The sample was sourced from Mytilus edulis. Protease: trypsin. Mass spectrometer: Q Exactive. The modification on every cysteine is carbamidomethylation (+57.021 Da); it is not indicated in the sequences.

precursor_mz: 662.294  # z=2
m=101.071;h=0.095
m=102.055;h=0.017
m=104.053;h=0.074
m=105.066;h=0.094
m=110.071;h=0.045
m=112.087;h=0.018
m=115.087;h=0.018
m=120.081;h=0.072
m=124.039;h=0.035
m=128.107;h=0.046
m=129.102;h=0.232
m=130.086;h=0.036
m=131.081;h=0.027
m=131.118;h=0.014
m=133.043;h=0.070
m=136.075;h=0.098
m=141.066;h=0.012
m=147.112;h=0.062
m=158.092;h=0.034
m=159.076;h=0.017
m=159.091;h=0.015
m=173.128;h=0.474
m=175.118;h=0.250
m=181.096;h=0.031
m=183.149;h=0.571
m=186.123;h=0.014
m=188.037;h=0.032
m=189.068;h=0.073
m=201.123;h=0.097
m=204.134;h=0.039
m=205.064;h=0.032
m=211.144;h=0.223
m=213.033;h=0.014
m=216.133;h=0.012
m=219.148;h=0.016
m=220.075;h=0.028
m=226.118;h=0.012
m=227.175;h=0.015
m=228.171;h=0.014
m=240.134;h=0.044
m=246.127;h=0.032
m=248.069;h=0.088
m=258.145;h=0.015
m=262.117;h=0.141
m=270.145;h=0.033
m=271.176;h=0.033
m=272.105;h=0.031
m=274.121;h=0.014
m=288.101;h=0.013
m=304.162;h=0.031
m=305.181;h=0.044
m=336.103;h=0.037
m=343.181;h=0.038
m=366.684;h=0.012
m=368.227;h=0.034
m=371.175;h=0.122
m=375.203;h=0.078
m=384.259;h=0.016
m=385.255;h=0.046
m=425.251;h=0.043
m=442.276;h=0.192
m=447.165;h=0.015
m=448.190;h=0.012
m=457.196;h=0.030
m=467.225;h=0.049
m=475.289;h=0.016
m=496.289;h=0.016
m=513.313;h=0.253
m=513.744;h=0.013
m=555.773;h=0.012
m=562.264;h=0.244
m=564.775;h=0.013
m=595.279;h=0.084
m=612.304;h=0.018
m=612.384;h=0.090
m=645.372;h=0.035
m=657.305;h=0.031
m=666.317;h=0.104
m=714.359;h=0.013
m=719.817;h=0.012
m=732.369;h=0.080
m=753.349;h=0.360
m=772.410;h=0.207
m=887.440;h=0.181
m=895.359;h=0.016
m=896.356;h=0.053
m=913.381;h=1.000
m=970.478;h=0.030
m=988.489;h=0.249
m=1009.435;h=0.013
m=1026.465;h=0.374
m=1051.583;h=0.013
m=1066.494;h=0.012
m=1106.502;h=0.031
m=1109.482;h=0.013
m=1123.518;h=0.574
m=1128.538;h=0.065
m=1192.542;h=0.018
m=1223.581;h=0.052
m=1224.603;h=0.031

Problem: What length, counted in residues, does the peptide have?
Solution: Its length is 12 residues.

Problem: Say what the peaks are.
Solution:
175.118  y1 +R
385.255  y3 +PI
442.276  y4 +G
513.313  y5 +A
612.384  y6 +V
772.410  y7 +C
887.440  y8 +D
988.489  y9 +T
1192.542  y11 +GM[+15.9949]
189.068  b2 +MG
336.103  b3 +M[+15.9949]
158.092  y1-17
271.176  y2-17
368.227  y3-17
425.251  y4-17
496.289  y5-17
970.478  y9-18
1128.538  y11-64
272.105  b3-64
226.118  int AGP
104.053  immonium M
112.087  immonium R-17
133.043  immonium C(cam)

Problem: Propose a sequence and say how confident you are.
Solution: MGM[+15.9949]TDCVAGPIR
Certainty: 95%
Apparently also in the isolation window: TVPLCSAQYER (2+), giving b2 201.123, y2 304.162, y3 467.225, y4 595.279, y5 666.317, y6 753.349, y7 913.381, y8 1026.465, y9 1123.518